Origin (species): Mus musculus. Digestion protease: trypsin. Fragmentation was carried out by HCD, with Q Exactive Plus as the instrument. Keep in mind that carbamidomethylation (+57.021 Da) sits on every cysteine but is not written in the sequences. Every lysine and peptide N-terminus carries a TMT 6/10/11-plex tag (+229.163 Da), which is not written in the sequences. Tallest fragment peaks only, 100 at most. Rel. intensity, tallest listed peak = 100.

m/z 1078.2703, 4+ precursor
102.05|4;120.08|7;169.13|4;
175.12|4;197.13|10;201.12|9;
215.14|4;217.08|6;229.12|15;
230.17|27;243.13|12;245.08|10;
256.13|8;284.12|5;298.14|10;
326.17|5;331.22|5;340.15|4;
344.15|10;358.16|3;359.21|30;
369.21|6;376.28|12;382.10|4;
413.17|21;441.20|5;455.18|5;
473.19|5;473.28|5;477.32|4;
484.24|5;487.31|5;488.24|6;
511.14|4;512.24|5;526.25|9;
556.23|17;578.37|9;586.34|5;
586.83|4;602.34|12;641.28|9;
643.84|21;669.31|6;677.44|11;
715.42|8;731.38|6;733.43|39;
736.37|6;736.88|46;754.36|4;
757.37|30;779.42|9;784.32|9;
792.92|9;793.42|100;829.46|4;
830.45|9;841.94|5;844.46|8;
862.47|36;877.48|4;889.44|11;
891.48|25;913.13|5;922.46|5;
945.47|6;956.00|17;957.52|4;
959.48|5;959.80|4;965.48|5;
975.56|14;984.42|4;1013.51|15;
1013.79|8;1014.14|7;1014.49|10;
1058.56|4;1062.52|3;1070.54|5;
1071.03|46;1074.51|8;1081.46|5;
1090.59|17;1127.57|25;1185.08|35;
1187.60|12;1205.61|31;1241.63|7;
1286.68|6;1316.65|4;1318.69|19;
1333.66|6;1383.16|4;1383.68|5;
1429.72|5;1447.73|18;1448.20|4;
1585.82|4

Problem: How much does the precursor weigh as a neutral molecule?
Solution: Taking the proton mass 1.00728 off the m/z and then multiplying by 4 gives 4309.052 Da.

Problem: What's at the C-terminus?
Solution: Leucine or isoleucine, L/I.

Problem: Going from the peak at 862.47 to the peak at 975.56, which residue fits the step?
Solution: Gap: 113.09 | Match: leucine or isoleucine (L/I) | Residue mass: 113.08

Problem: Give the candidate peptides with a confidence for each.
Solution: EPWDGKDGELPVEDDIDLS(+79.97)DVELDDLEKDEL
Est. probability: 99%

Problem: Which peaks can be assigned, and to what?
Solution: 102.05 immonium E; 169.13 int(PV-CO); 197.13 int(PV); 201.12 int(VE-CO); 217.08 int(ED-CO); 229.12 int(VE); 230.17 tag ion; 243.13 y2-H2O+; 245.08 int(ED); 326.17 int(PVE); 331.22 a1+; 344.15 int(VED); 358.16 y3-H2O+; 359.21 b1+; 382.10 int(S(+79.97)DV); 441.20 int(PVED); 473.19 int(EDDI); 487.31 int(EK); 511.14 int(DLS(+79.97)D); 556.23 int(PVEDD); 602.34 int(EKD); 643.84 b7++; 669.31 int(PVEDDI); 715.42 y4-H2O+; 731.38 int(EKDE); 733.43 y4+; 736.88 b9++; 757.37 b4+; 793.42 b10++; 841.94 b11++; 844.46 y5-H2O+; 862.47 y5+; 891.48 b12++; 956.00 b13++; 975.56 y6+; 1013.51 b14++; 1062.52 b15-NH3++; 1071.03 b15++; 1090.59 y7+; 1127.57 b16++; 1185.08 b17++; 1187.60 y8-H2O+; 1205.61 y8+; 1241.63 b18++; 1286.68 b7+; 1318.69 y9+; 1333.66 b20-H3PO4++; 1429.72 y10-H2O+; 1447.73 y10+; 1585.82 b10+